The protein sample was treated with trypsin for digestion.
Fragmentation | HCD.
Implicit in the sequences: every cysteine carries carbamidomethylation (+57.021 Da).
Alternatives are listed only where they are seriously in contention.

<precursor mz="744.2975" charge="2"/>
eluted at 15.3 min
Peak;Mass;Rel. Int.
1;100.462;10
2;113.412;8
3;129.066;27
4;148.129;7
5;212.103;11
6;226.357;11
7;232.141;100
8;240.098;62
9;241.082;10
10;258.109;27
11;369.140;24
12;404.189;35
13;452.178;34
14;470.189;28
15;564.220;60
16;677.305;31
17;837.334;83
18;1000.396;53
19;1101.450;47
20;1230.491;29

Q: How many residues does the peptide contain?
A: Residues: 12.

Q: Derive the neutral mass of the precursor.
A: Subtract 1.00728 from the m/z and multiply the result by 2: 1486.580 Da.

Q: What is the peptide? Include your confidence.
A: EQETYCICGN[+0.9840]GR 0.99

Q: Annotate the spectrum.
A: 232.141 y2 | 837.334 y7 | 240.098 b2-H2O | 564.220 y5 | 1000.396 y8 | 1101.450 y9 | 404.189 y4 | 677.305 y6 | 1230.491 y10 | 470.189 b4-H2O | 258.109 b2 | 369.140 b3-H2O | 241.082 b2-NH3

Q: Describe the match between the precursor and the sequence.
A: A theoretical m/z of 744.2981 puts the error at -0.8 ppm.

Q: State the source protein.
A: Alpha-2-macroglobulin (A2M, Q7SIH1, Bos taurus), residues 843 to 854.